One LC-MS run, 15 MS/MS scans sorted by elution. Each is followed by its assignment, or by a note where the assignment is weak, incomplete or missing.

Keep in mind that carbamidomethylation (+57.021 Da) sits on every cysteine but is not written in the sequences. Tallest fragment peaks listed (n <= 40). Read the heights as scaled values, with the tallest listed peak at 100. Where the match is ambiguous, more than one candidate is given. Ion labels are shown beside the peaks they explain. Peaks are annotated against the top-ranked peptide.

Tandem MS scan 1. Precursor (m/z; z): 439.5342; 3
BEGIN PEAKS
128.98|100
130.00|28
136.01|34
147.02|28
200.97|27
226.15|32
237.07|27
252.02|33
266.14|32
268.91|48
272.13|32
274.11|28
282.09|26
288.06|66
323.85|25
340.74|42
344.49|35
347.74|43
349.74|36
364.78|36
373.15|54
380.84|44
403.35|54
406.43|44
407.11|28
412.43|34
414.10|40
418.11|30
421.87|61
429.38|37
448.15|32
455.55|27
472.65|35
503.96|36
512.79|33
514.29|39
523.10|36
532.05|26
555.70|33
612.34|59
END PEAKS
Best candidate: not identified

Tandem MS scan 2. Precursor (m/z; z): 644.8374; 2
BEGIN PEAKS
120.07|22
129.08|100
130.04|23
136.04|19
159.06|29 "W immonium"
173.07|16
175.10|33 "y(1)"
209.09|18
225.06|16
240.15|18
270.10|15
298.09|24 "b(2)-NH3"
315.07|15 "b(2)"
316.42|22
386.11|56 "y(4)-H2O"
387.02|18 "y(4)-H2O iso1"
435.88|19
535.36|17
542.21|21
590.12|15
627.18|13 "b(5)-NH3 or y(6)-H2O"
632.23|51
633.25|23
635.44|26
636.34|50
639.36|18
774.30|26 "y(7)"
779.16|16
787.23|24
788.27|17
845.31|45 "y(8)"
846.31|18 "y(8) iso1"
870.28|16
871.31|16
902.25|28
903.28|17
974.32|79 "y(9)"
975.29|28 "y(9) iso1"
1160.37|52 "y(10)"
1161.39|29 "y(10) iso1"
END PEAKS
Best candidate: KWEAEQLASAR (0.90)
Elemental formula: C56H89N17O18 | Calculated monoisotopic mass: 1287.6571 Da | Precursor mass error: +2.4 ppm | Share of listed intensity explained: 42% | Protein: RNA helicase (l(2)37Cb, Q9VIZ3)

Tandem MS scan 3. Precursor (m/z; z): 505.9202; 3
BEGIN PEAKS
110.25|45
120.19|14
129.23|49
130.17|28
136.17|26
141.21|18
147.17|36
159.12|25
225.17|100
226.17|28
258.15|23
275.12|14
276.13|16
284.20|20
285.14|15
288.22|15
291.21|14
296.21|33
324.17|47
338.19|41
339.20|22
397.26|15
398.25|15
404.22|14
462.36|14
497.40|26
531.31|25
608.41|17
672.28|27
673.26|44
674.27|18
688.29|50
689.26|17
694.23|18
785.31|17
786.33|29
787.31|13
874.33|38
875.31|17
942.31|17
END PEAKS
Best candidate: unknown

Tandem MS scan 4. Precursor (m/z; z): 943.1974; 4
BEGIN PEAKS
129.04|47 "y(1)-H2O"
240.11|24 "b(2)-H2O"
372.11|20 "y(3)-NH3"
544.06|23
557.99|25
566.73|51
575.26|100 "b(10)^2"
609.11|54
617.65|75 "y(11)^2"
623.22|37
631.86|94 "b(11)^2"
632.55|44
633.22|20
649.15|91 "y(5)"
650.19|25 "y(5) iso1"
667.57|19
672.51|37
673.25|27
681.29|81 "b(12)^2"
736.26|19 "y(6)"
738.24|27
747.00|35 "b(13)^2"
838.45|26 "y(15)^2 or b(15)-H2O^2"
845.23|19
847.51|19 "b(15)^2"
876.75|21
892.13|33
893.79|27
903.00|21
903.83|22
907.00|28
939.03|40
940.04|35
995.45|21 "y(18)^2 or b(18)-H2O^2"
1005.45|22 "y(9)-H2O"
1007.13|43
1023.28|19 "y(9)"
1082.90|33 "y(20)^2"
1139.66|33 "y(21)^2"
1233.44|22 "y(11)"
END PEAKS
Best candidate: KEPSHNNNNNIVMNSSINSGM[+15.9949]THPISSLSPYQNK (0.90)
Elemental formula: C156H249N49O56S2 | Calculated monoisotopic mass: 3768.7584 Da | Precursor mass error: +0.5 ppm | Share of listed intensity explained: 55% | Protein: Replication protein A 70 kDa DNA-binding subunit (RPA1, Q24492)

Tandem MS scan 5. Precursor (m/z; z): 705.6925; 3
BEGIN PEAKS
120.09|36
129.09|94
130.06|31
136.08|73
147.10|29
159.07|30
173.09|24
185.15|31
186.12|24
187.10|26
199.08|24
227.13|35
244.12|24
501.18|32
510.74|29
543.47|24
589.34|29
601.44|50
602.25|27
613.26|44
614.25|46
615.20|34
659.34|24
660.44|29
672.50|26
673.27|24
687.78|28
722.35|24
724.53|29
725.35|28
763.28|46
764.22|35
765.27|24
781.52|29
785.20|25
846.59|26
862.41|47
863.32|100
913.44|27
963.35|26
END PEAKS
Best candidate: unidentified

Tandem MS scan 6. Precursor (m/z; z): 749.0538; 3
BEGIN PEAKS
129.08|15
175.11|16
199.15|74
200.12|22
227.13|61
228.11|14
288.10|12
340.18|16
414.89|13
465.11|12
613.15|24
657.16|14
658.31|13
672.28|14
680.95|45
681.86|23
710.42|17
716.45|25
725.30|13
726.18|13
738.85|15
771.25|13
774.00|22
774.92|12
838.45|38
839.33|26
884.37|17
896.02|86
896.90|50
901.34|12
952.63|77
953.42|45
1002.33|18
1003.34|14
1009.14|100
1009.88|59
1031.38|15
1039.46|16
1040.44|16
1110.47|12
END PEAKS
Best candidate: no reliable match

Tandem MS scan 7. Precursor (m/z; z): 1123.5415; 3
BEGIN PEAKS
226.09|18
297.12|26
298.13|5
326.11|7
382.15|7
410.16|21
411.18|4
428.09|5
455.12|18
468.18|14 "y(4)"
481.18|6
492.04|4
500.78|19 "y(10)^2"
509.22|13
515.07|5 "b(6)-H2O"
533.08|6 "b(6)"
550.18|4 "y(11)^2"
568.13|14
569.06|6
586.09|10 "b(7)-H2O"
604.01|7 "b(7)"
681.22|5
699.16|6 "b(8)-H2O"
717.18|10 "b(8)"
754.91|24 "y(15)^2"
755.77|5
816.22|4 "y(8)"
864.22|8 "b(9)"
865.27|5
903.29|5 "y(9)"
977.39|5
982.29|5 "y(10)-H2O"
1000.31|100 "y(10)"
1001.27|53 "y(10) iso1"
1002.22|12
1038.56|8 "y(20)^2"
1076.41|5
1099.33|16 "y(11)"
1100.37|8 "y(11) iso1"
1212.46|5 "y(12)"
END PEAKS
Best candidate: SSDGADALFNDSLPVEELPQALVPSSSSSPHSK (0.90)
Elemental formula: C144H226N38O55 | Calculated monoisotopic mass: 3367.6056 Da | Precursor mass error: -0.9 ppm | Share of listed intensity explained: 62% | Protein: IP09819p (Dmel\CG15602, Q4QQ70)

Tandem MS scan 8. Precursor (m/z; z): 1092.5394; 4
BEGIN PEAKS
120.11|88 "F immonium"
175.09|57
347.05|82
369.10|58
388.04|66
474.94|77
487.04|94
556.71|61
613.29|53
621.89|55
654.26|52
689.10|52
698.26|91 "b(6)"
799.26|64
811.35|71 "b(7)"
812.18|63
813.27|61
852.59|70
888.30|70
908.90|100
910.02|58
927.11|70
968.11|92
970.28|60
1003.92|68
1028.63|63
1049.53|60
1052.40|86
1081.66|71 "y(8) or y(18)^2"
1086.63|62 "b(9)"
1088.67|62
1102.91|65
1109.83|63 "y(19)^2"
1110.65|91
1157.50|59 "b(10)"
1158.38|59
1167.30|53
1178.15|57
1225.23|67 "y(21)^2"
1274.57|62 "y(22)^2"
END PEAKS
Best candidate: VKELLDIFQAFQASNDVDDGPFTTLVHGDLWINNM[+15.9949]M[+15.9949]LK (0.90)
Elemental formula: C196H300N48O61S2 | Calculated monoisotopic mass: 4366.1290 Da | Precursor mass error: -0.1 ppm | Share of listed intensity explained: 23% | Protein: Uncharacterized protein, isoform D (Dmel\CG31974, M9PDQ9)

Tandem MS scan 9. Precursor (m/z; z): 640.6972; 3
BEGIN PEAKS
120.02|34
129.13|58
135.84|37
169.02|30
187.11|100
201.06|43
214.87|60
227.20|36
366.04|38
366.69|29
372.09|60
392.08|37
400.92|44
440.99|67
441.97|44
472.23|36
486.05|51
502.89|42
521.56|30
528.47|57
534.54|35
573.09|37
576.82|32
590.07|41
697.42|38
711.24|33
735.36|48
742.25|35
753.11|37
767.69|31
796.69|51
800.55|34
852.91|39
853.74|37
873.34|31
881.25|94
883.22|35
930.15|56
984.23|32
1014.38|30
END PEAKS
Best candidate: not identified

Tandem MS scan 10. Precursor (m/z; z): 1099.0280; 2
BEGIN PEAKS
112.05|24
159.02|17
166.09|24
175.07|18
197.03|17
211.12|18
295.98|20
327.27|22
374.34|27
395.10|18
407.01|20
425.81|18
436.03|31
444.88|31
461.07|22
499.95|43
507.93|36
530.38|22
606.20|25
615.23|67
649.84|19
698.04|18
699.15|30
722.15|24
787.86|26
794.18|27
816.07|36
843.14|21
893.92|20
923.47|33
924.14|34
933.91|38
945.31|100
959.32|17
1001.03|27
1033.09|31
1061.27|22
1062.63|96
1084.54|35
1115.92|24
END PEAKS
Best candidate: no peptide assigned

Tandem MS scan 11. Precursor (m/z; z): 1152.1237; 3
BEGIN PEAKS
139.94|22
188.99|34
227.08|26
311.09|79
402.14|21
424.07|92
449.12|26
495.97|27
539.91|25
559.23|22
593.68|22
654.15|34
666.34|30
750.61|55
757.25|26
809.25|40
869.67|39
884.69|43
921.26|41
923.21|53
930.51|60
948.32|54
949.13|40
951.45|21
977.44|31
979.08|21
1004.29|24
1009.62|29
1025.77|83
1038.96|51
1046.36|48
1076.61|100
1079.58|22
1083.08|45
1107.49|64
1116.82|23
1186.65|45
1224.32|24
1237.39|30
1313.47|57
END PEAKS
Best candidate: no peptide assigned

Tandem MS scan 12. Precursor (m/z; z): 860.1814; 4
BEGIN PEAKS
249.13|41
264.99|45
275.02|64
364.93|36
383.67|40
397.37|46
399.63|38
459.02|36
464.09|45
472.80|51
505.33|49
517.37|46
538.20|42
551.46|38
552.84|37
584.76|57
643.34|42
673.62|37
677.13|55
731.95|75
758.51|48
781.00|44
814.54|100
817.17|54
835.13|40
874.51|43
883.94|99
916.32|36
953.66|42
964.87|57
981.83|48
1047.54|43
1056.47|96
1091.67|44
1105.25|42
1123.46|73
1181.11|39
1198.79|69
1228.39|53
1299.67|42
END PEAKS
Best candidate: no reliable match

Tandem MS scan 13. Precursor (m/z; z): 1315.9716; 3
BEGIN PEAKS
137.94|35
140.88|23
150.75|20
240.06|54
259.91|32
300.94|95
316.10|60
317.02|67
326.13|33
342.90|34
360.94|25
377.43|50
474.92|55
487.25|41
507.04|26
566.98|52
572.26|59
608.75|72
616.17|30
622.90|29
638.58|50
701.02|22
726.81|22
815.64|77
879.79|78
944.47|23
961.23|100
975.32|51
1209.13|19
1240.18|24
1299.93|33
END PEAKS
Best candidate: no confident match

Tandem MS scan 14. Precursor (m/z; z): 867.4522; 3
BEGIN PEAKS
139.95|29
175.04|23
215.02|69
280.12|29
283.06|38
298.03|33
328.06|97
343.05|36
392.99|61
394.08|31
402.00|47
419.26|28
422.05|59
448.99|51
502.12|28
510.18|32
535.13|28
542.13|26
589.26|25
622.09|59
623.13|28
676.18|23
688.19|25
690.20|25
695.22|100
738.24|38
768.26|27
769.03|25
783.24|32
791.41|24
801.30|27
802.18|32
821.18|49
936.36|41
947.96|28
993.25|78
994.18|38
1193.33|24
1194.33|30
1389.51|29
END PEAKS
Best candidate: no peptide assigned

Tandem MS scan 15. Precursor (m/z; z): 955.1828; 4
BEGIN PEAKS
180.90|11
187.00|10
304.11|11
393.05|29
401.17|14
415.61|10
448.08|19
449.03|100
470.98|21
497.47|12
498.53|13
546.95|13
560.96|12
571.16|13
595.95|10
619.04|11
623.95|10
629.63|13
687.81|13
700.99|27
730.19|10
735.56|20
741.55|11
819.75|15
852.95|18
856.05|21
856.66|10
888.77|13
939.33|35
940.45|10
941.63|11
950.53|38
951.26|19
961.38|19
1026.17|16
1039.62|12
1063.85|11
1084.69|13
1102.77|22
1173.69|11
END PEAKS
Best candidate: no confident match

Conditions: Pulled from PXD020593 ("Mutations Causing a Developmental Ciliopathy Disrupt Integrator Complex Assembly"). The study covers Drosophila melanogaster and Homo sapiens. Recorded for this sample: strain: S2. The peptides come from proteins digested with trypsin. Acquired on Orbitrap Fusion. Low-resolution MS/MS; allow 0.5 m/z on fragment masses.